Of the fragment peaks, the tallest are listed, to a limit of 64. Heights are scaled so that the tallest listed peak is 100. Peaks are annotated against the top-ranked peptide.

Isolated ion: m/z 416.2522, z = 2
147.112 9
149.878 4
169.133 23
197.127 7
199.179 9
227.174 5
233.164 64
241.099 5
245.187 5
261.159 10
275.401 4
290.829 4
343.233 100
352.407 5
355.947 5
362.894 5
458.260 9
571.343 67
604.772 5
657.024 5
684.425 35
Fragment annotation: 147.112: y1; 169.133: int(PV-28); 197.127: int(PV); 199.179: int(LL-28); 227.174: int(LL); 233.164: a2; 261.159: b2; 343.233: y3; 458.260: y4; 571.343: y5; 684.425: y6
Best hit: FLLDPVK
Match confidence: 99%
Also possible: nothing close
Calculated mass: 830.4902 Da
Error: -0.4 ppm
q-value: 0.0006
Protein: Plectin (PLEC, Q15149)
Taxon: Homo sapiens
Order not fixed by the main ion series: P5-V6

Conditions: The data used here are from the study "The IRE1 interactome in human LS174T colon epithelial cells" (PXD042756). Taxon: Homo sapiens. Experimental condition: strain: LS174T; material: colon epithelial cell line. Cleaved with trypsin. The experiment used Q Exactive as its mass spectrometer. Fragment m/z values are singly charged equivalents where a charge could be assigned, and as recorded otherwise.